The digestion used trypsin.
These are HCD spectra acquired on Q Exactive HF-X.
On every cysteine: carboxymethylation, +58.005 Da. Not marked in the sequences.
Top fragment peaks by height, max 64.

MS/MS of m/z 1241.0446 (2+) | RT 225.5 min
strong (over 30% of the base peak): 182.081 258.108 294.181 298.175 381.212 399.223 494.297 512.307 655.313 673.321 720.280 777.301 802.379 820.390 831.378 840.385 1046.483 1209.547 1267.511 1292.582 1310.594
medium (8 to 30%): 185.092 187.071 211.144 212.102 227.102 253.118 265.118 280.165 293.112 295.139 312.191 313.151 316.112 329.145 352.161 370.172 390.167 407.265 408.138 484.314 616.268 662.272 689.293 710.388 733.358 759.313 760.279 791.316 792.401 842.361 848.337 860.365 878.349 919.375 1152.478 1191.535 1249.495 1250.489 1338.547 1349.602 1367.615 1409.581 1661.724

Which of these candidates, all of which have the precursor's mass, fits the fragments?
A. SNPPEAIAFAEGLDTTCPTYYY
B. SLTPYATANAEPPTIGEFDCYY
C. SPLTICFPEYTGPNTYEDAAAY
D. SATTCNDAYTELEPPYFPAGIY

Result: C, SPLTICFPEYTGPNTYEDAAAY. Matching the b and y ions to the spectrum gives 1 for A, 2 for B, 12 for C and 1 for D.

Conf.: 99%
Ions assigned: y1 (182.08), y2 (253.12), b2 (185.09), b3 (298.18), b4 (399.22), b5 (512.31), b6 (673.32), b7 (820.39), b9 (1046.48), b10 (1209.55), b11 (1310.59), b12 (1367.62), b3-18 (280.17), b4-18 (381.21), b5-18 (494.30), b6-18 (655.31), b7-18 (802.38), b10-18 (1191.54), b11-18 (1292.58), b12-18 (1349.60), a5 (484.31), int(DA) (187.07), int(PL) (211.14), int(PN) (212.10), int(PE) (227.10), int(DAA) (258.11), int(YT) (265.12), int(EY) (293.11), int(PLT-18) (294.18), int(PNT-18) (295.14), int(PLT) (312.19), int(PNT) (313.15), int(EDA) (316.11), int(DAAA) (329.15), int(TGPN) (370.17), int(PEY) (390.17), int(YED) (408.14), int(PNTYED) (720.28), int(PLTICF) (733.36)